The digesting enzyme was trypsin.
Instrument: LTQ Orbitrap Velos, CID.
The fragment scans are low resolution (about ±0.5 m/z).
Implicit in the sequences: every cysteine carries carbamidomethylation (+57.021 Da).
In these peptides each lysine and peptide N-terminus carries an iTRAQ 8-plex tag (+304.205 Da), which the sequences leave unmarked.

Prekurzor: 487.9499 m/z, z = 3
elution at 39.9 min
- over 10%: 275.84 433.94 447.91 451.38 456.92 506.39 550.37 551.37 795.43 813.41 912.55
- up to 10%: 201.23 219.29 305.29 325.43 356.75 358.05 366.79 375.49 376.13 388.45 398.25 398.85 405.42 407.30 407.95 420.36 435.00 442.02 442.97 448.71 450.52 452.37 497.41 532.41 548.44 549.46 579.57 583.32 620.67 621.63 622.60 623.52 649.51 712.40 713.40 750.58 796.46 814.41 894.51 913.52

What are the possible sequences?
{"DYETVVK": 0.99}

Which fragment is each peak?
  275.84 y2^2+
  325.43 y3^2+
  398.25 b4-H2O^2+
  407.30 b4^2+
  420.36 b1
  447.91 b5-H2O^2+
  451.38 y1
  452.37 y1 isotope
  456.92 b5^2+
  506.39 b6^2+
  550.37 y2
  551.37 y2 isotope
  649.51 y3
  712.40 b3
  713.40 b3 isotope
  750.58 y4
  795.43 b4-H2O
  796.46 b4-H2O isotope
  813.41 b4
  814.41 b4 isotope
  912.55 b5
  913.52 b5 isotope

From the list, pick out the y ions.
y1, y2, y3 and y4.

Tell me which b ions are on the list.
b1, b3, b4, b5 and b6.

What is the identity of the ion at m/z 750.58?
Assignment for m/z 750.58: y4, i.e. the last 4 residues (TVVK), charge 1+.

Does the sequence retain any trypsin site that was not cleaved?
Zero missed sites.